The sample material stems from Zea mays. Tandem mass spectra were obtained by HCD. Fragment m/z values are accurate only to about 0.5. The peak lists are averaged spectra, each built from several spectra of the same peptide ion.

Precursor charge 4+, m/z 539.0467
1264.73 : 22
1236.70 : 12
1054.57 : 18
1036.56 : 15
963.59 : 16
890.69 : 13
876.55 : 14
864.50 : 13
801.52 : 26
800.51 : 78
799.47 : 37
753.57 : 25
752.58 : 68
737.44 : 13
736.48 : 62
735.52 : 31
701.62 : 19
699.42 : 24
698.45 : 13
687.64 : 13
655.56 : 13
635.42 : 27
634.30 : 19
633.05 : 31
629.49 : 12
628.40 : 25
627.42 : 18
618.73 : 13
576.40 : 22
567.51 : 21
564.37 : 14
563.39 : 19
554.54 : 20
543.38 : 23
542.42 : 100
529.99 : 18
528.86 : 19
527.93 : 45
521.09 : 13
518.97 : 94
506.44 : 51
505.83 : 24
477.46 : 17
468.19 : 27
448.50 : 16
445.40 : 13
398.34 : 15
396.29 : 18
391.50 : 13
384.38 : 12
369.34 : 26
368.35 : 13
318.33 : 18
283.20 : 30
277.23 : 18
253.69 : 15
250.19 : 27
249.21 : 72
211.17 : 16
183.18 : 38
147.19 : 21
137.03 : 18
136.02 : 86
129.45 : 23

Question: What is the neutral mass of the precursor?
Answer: Take the m/z, subtract 1.00728, multiply what remains by 4, and you get 2152.158 Da.

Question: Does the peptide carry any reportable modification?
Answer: Yes. The peptide carries the following: carbamidomethylation on C6.

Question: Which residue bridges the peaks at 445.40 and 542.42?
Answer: Here the gap is 97.02, a match for proline (P) with its residue mass of 97.05.

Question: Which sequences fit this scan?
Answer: RVIHEC(+57.02)TGTPLHPLPANIK, 99%

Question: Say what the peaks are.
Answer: 147.19 y(1) | 253.69 b(4)²⁺ | 318.33 b(5)²⁺ | 369.34 b(3) | 398.34 b(6)²⁺ | 445.40 y(4) | 477.46 b(8)²⁺ | 506.44 b(4) | 518.97 b(9)-H2O²⁺ | 527.93 b(9)²⁺ | 542.42 y(5) | 543.38 y(5) M+1 | 567.51 b(10)-H2O²⁺ | 576.40 b(10)²⁺ | 633.05 b(11)²⁺ | 635.42 b(5) | 655.56 y(6) | 701.62 b(12)²⁺ | 735.52 y(7)-NH3 | 752.58 y(7) | 753.57 y(7) M+1 | 890.69 b(16)²⁺ | 1036.56 b(9)-H2O | 1054.57 b(9) | 1264.73 b(11)

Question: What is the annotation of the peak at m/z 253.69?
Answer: The peak at m/z 253.69 is b(4)²⁺: the first 4 residues (RVIH), charge 2+.

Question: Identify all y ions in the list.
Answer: y1, y4, y5, y6 and y7.

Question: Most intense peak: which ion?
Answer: The peak at m/z 542.42 belongs to y(5), i.e. the last 5 residues (PANIK), charge 1+.

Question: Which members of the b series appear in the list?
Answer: b3, b4, b5, b6, b8, b9, b10, b11, b12 and b16.